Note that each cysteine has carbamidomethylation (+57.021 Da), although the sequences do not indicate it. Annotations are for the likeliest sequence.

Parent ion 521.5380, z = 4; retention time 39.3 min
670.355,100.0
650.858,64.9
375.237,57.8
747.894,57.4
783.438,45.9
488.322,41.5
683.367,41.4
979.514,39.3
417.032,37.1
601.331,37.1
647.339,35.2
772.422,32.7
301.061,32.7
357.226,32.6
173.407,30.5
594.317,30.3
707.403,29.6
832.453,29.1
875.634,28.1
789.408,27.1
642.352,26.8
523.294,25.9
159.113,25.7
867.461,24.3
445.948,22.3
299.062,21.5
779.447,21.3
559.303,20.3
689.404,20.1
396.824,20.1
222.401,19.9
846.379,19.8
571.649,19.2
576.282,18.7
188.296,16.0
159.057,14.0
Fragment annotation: b3 at 357.226, y3 at 375.237, y4 at 488.322, b5-H2O at 523.294, y10 2+ at 594.317, y11-NH3 2+ at 642.352, y11 2+ at 650.858, b6 at 670.355, b12 2+ at 683.367, y12 2+ at 707.403, b13 2+ at 747.894, b7 at 783.438, b14-H2O 2+ at 789.408, y7 at 832.453, y8 at 979.514
Candidates, best first:
- RLSPSELIAHFNETISLR 0.99
Modified residues: none | Molecular formula: C92H151N27O28 | Theoretical neutral mass: 2082.1222 Da | Intensity explained: 56% | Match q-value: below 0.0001 | Protein: Uncharacterized protein (FEAC_13850, A0A0D8FUC5) | Position in protein: 85-102 | Precursor neutral mass: 2082.123 Da

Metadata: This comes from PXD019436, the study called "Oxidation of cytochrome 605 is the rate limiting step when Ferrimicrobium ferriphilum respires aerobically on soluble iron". Species of origin: Ferrimicrobium acidiphilum DSM 19497. The sample: strain: DSM 19497; material: cells. The digest was prepared with trypsin. Fragmentation was carried out by HCD, with Orbitrap Fusion as the instrument.